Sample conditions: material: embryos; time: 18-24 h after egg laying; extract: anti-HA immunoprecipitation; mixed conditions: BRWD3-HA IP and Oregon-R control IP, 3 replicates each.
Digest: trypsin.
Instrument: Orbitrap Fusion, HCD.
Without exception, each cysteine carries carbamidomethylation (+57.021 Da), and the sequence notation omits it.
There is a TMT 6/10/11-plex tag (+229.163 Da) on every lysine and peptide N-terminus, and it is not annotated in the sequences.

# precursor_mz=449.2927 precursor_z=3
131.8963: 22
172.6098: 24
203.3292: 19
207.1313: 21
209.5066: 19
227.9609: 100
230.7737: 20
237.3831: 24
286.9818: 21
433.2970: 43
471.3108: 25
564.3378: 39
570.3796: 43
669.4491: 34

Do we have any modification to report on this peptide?
The answer is no.

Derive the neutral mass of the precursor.
Subtract 1.00728 from the m/z and multiply the result by 3: 1344.856 Da.

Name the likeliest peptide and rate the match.
GLAVVLMGK
Estimated probability: 99%

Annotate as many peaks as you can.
{"y2": 433.2970, "b3": 471.3108, "y3": 564.3378, "b4": 570.3796, "b5": 669.4491}